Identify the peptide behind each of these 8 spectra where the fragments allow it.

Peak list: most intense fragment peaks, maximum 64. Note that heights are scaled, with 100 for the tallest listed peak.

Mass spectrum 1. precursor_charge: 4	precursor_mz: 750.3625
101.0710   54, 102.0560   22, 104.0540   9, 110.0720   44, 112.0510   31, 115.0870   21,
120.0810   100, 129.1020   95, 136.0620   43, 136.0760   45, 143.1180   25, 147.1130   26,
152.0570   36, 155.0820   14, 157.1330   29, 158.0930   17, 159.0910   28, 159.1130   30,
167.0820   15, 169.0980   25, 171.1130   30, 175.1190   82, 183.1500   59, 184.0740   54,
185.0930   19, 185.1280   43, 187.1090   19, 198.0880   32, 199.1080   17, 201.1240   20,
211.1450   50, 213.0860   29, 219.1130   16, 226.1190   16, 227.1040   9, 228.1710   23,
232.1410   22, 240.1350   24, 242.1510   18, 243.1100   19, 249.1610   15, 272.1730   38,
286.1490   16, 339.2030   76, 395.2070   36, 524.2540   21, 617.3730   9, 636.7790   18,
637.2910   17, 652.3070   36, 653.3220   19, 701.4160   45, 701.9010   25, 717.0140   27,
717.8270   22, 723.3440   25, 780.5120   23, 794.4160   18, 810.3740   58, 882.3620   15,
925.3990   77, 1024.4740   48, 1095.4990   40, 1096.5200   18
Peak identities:
| m/z | ion |
|---|---|
| 175.1190 | y1 |
| 232.1410 | y2 |
| 395.2070 | y3 |
| 524.2540 | y4 |
| 652.3070 | y5 |
| 723.3440 | y6 |
| 810.3740 | y7 |
| 925.3990 | y8 |
| 1024.4740 | y9 |
| 1095.4990 | y10 |
| 243.1100 | b2 |
| 158.0930 | y1-NH3 |
| 717.8270 | b14-H2O 2+ |
| 101.0710 | a1 |
| 339.2030 | PLQ internal |
| 102.0560 | immonium E |
| 136.0760 | immonium Y |
Call: QNS[+79.9663]TATKEPSVAGTPLQIAVDSAQEYGR
Chance of being right: 0.25
Other candidates: QNSTATKEPSVAGT[+79.9663]PLQIAVDSAQEYGR [0.20]; QNSTATKEPS[+79.9663]VAGTPLQIAVDSAQEYGR [0.15]; QNST[+79.9663]ATKEPSVAGTPLQIAVDSAQEYGR [0.15]
Positional isomers that this scan does not fully resolve.
Observed mass: 2997.421 Da

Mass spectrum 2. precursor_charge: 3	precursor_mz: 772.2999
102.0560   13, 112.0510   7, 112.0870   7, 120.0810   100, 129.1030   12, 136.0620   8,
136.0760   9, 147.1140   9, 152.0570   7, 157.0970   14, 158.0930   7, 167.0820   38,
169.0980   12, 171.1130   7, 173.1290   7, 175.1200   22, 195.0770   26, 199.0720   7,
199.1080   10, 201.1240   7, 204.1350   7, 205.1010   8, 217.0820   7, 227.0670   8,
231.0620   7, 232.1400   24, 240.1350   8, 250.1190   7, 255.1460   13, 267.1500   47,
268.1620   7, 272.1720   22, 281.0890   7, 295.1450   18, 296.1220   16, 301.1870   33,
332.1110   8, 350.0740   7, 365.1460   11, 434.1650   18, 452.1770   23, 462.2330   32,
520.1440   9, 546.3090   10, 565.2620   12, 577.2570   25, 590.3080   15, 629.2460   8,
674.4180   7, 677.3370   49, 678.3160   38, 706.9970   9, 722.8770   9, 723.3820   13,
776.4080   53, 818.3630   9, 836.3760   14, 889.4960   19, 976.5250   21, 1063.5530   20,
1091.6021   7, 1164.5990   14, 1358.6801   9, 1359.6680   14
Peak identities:
| m/z | ion |
|---|---|
| 175.1200 | y1 |
| 232.1400 | y2 |
| 462.2330 | y4 |
| 577.2570 | y5 |
| 678.3160 | y6 |
| 836.3760 | y8 |
| 295.1450 | b2 |
| 158.0930 | y1-NH3 |
| 818.3630 | y8-H2O |
| 267.1500 | a2 |
| 332.1110 | TDD internal |
| 102.0560 | immonium E |
| 112.0870 | immonium R-NH3 |
| 120.0810 | immonium F |
Call: FFTDDLS[+79.9663]DVEDDGTTDTEGR
Chance of being right: 0.60
Other candidates: FFT[+79.9663]DDLSDVEDDGTTDTEGR [0.25]
Positional isomers that this scan does not fully resolve.
Observed mass: 2313.878 Da

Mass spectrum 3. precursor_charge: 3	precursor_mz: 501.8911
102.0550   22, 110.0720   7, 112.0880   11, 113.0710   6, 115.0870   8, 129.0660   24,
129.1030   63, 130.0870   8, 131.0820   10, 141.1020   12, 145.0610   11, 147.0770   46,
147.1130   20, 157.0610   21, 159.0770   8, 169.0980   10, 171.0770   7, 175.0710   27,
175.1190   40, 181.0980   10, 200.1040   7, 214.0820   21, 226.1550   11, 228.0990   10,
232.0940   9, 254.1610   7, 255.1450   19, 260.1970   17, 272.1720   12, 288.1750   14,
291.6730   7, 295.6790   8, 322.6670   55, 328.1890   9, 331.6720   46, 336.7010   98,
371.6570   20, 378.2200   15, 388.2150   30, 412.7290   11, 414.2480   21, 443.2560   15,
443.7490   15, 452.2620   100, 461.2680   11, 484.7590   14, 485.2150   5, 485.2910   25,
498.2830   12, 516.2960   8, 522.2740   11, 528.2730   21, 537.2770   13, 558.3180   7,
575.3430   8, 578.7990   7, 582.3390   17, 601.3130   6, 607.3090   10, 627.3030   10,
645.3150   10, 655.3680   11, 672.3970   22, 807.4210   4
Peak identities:
| m/z | ion |
|---|---|
| 175.1190 | y1 |
| 575.3430 | y4 |
| 288.1750 | y4 2+ |
| 672.3970 | y5 |
| 336.7010 | y5 2+ |
| 175.0710 | b2 |
| 232.0940 | b3 |
| 461.2680 | y3-NH3 |
| 558.3180 | y4-NH3 |
| 655.3680 | y5-NH3 |
| 328.1890 | y5-NH3 2+ |
| 378.2200 | y6-H3PO4 2+ |
| 537.2770 | y10-H3PO4 2+ |
| 157.0610 | b2-H2O |
| 214.0820 | b3-H2O |
| 147.0770 | a2 |
| 498.2830 | PPFR internal |
| 112.0880 | immonium R-NH3 |
Call: SSGTSGSST[+79.9663]PPFRR
Chance of being right: 0.65
Other candidates: SSGTS[+79.9663]GSSTPPFRR [0.20]; SSGTSGSS[+79.9663]TPPFRR [0.05]; SSGTSGS[+79.9663]STPPFRR [0.05]
Positional isomers that this scan does not fully resolve.
Observed mass: 1502.651 Da

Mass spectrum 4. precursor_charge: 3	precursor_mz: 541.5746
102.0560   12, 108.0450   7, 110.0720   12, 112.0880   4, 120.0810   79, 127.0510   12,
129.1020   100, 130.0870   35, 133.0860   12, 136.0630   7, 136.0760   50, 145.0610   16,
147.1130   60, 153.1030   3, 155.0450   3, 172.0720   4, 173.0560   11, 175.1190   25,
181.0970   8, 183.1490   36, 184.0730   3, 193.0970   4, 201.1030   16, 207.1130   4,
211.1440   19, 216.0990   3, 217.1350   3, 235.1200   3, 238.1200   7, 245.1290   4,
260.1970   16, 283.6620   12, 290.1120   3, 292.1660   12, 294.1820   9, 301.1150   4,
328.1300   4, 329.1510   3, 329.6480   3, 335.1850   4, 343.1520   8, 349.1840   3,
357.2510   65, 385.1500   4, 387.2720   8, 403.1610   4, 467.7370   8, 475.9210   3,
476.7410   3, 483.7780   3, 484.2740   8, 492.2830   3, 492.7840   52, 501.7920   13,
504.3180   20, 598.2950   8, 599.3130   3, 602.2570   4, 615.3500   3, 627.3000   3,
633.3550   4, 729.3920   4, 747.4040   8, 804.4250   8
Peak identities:
| m/z | ion |
|---|---|
| 147.1130 | y1 |
| 260.1970 | y2 |
| 357.2510 | y3 |
| 504.3180 | y4 |
| 633.3550 | y5 |
| 747.4040 | y6 |
| 804.4250 | y7 |
| 173.0560 | b2 |
| 129.1020 | y1-H2O |
| 130.0870 | y1-NH3 |
| 615.3500 | y5-H2O |
| 729.3920 | y6-H2O |
| 155.0450 | b2-H2O |
| 145.0610 | a2 |
| 172.0720 | GN internal |
| 183.1490 | PI-CO internal |
| 211.1440 | PI internal |
| 217.1350 | FP-CO internal |
| 245.1290 | FP internal |
| 292.1660 | YK internal |
| 301.1150 | GNE internal |
| 102.0560 | immonium E |
| 120.0810 | immonium F |
| 136.0760 | immonium Y |
Call: DGYKSS[+79.9663]TGNEFPIK
Chance of being right: 0.50
Other candidates: DGYKS[+79.9663]STGNEFPIK [0.30]; DGYKSST[+79.9663]GNEFPIK [0.15]
Positional isomers that this scan does not fully resolve.
Observed mass: 1621.702 Da

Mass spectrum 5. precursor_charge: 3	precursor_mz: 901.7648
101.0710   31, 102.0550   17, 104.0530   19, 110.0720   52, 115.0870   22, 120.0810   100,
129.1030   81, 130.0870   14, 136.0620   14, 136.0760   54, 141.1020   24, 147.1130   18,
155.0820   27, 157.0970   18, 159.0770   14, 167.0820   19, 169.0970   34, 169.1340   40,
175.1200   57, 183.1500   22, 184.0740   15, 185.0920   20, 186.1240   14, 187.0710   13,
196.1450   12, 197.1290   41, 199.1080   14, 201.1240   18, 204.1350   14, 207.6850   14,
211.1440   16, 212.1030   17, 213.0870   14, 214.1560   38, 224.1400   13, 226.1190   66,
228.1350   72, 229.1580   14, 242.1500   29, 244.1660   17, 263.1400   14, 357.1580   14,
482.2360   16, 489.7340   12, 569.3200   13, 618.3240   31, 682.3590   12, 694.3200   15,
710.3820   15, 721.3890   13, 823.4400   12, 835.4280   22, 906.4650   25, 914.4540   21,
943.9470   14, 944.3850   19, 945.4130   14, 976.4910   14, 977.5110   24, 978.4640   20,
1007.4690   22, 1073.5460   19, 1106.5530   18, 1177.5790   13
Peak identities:
| m/z | ion |
|---|---|
| 175.1200 | y1 |
| 721.3890 | y7 |
| 835.4280 | y8 |
| 906.4650 | y9 |
| 977.5110 | y10 |
| 1106.5530 | y11 |
| 1177.5790 | y12 |
| 569.3200 | b6-H3PO4 |
| 978.4640 | b21-H3PO4 2+ |
| 102.0550 | immonium E |
| 120.0810 | immonium F |
Call: S[+79.9663]GRASKPSTPATGTFAEAANATTTTAR
Chance of being right: 0.70
Other candidates: SGRAS[+79.9663]KPSTPATGTFAEAANATTTTAR [0.10]; SGRASKPST[+79.9663]PATGTFAEAANATTTTAR [0.05]
Positional isomers that this scan does not fully resolve.
Observed mass: 2702.273 Da

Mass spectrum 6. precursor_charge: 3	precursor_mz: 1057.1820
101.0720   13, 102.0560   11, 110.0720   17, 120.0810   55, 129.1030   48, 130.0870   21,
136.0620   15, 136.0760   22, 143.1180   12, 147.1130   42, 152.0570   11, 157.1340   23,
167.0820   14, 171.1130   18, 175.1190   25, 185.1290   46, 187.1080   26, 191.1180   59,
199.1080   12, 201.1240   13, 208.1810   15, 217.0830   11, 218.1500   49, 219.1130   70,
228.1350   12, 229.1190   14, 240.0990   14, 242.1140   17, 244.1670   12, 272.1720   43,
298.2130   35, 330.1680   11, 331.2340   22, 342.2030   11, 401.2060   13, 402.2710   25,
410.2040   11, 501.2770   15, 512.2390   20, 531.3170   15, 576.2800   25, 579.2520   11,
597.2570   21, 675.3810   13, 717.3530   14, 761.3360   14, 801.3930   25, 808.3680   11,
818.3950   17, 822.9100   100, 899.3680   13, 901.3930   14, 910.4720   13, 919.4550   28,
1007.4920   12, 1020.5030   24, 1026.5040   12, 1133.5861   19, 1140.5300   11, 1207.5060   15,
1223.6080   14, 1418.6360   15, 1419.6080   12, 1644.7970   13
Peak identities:
| m/z | ion |
|---|---|
| 175.1190 | y1 |
| 272.1720 | y2 |
| 501.2770 | y4 |
| 717.3530 | y6 |
| 818.3950 | y7 |
| 919.4550 | y8 |
| 1020.5030 | y9 |
| 1133.5861 | y10 |
| 1644.7970 | y15 |
| 822.9100 | y15 2+ |
| 185.1290 | b2 |
| 298.2130 | b3 |
| 1223.6080 | y23-NH3 2+ |
| 157.1340 | a2 |
| 330.1680 | TDL internal |
| 342.2030 | LLD internal |
| 410.2040 | PPSQ internal |
| 512.2390 | PPTTD internal |
| 101.0720 | immonium Q |
| 102.0560 | immonium E |
Call: AILLDT[+79.9663]PPPSQSPQPPTTDLTTTSETQPR
Chance of being right: 0.60
Other candidates: AILLDTPPPSQS[+79.9663]PQPPTTDLTTTSETQPR [0.25]
Positional isomers that this scan does not fully resolve.
Observed mass: 3168.524 Da

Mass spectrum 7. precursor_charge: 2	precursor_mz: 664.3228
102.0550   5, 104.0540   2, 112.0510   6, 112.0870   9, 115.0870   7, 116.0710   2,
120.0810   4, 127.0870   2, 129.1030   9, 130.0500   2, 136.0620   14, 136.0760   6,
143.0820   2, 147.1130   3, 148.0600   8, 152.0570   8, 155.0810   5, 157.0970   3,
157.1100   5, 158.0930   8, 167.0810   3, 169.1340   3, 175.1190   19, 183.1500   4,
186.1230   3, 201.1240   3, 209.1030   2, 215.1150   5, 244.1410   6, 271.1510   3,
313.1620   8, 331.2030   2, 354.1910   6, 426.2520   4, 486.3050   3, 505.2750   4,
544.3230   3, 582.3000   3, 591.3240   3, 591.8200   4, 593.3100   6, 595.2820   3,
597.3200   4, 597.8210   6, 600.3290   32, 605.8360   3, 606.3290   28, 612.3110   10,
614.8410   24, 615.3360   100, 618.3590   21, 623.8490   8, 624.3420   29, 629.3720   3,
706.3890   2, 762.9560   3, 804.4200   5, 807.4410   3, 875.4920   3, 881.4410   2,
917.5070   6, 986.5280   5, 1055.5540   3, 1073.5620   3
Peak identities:
| m/z | ion |
|---|---|
| 175.1190 | y1 |
| 505.2750 | y5 |
| 618.3590 | y6 |
| 804.4200 | y8 |
| 917.5070 | y9 |
| 244.1410 | b2 |
| 157.1100 | y1-H2O |
| 158.0930 | y1-NH3 |
| 215.1150 | y2-NH3 |
| 986.5280 | y10-H3PO4 |
| 1073.5620 | y11-H3PO4 |
| 313.1620 | b3-H3PO4 |
| 426.2520 | b4-H3PO4 |
| 612.3110 | b6-H3PO4 |
| 1055.5540 | b11-H3PO4 |
| 615.3360 | prec-H3PO4 2+ |
| 129.1030 | VG-CO internal |
| 157.0970 | VG internal |
| 201.1240 | IS internal |
| 112.0870 | immonium R-NH3 |
Call: RSS[+79.9663]IADISSVGR
Chance of being right: 0.98
Calculated monoisotopic mass: 1326.6293 Da | Mass error: +1.3 ppm | Matched intensity: 46% | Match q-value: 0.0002 | Observed mass: 1326.631 Da

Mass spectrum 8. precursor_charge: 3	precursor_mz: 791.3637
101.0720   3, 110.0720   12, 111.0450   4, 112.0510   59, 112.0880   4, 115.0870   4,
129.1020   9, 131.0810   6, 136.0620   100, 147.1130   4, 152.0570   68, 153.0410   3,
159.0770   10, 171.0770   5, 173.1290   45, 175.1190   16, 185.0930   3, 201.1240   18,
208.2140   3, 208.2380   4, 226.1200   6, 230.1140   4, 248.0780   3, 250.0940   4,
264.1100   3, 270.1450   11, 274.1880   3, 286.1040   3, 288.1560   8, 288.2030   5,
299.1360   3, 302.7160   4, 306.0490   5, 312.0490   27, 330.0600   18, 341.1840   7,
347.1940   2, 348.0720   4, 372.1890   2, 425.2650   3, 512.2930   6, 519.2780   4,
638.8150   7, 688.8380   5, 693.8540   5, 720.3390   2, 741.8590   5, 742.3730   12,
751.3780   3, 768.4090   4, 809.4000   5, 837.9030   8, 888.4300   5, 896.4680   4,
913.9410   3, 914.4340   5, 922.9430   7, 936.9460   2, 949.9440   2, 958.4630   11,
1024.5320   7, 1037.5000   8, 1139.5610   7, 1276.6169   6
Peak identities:
| m/z | ion |
|---|---|
| 175.1190 | y1 |
| 288.2030 | y2 |
| 425.2650 | y3 |
| 512.2930 | y4 |
| 768.4090 | y6 |
| 896.4680 | y7 |
| 1024.5320 | y8 |
| 1139.5610 | y9 |
| 1276.6169 | y10 |
| 638.8150 | y10 2+ |
| 809.4000 | y14 2+ |
| 837.9030 | y15 2+ |
| 888.4300 | y16 2+ |
| 201.1240 | b2 |
| 288.1560 | b3 |
| 751.3780 | y6-NH3 |
| 922.9430 | y17-H3PO4 2+ |
| 958.4630 | y18-H3PO4 2+ |
| 1037.5000 | y20-H3PO4 2+ |
| 270.1450 | b3-H2O |
| 341.1840 | b4-H2O |
| 173.1290 | a2 |
| 230.1140 | SAA internal |
| 101.0720 | immonium Q |
| 110.0720 | immonium H |
| 112.0880 | immonium R-NH3 |
Call: SLSAAS[+79.9663]TGGGQVHDQQQQSHIR
Chance of being right: 0.95
Calculated monoisotopic mass: 2371.0666 Da | Mass error: +1.1 ppm | Matched intensity: 35% | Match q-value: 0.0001 | Observed mass: 2371.069 Da

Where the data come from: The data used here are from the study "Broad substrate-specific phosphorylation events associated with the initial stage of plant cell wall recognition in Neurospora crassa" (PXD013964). Source organism: Neurospora crassa. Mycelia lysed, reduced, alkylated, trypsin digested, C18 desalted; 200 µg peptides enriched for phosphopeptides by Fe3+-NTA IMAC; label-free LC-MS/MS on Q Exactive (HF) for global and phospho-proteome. Proteins were cut into peptides with trypsin.